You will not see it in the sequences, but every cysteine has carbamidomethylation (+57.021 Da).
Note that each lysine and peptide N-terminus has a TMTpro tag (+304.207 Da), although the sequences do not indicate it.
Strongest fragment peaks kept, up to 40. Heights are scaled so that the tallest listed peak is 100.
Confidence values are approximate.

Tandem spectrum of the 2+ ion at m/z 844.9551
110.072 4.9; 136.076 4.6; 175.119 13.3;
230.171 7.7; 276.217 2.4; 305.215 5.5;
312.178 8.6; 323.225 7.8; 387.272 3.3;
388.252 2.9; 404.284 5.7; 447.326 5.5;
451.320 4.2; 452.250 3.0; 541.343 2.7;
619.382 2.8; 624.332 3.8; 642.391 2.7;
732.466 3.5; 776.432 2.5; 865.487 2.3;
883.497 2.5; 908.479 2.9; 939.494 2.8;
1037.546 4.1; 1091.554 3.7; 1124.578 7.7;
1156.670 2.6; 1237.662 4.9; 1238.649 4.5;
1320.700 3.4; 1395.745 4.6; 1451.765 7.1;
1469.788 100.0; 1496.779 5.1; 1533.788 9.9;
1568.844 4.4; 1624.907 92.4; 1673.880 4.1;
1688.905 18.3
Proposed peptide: M[+15.9949]ISGMYLGEIVR
Reliability: low
Competing matches: M[+15.9949]ISGLYMGELVR (very low)
Fragment annotation for the first candidate: precursor 1688.905, y1 175.119, y10 1124.578, tag ion 305.215, b11-H2O 1496.779, y11 1237.662, immonium Y 136.076, b9-CH4SO 1238.649, y9 1037.546, y3 387.272, b1 452.250, b6-CH4SO 939.494, b5-CH4SO 776.432

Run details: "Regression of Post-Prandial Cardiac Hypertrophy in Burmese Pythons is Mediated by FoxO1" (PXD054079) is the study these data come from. Sample species: Python bivittatus. Sample details: material: heart ventricle tissue; mixed: pooled feeding timepoints (TMT multiplex). Protein digestion was performed with trypsin. MS used: Q Exactive HF-X. Fragment m/z values are singly charged equivalents where a charge could be assigned, and as recorded otherwise.